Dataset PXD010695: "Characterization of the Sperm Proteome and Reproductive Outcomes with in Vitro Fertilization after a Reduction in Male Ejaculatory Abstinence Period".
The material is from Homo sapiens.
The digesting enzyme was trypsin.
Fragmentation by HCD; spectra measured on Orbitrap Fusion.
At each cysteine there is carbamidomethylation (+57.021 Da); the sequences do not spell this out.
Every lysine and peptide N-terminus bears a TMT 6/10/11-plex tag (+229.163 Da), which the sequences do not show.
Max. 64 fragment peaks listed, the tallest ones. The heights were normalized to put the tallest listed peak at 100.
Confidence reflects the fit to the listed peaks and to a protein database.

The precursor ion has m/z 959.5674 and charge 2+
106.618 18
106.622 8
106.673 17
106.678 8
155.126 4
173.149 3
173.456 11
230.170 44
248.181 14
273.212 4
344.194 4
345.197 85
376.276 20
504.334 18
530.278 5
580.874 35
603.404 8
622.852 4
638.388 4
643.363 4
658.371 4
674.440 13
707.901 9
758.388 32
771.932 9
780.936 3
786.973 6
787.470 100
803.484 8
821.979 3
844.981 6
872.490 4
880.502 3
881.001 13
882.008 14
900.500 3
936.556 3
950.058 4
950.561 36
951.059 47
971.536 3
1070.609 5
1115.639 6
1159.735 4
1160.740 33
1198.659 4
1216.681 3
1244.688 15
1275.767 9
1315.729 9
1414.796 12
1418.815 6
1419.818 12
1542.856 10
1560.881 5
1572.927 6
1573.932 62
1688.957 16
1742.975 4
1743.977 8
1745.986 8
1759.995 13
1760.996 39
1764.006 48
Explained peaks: y1 376.276, y2 504.334, y3 603.404, y4 674.440, y5 803.484, y6 1160.740, y6++ 580.874, y7 1275.767, y7++ 638.388, y10 1573.932, y10++ 787.470, b1 345.197, b3 530.278, b4 643.363, b5 758.388, b6 1115.639, b7 1244.688, b7++ 622.852, b8 1315.729, b8++ 658.371, b9 1414.796, b9++ 707.901, b10 1542.856, b10++ 771.932, prec-H2O++ 950.561, prec-NH3++ 951.059, intact tag 230.170
Best hit: N(deam)GQIDKEAVQK - very strong, 99%
Protein: ATP-dependent 6-phosphofructokinase, platelet type (PFKP, Q01813)
Protein positions: 151-161
Precursor neutral mass: 1917.120 Da
Order taken from the database: G2-Q3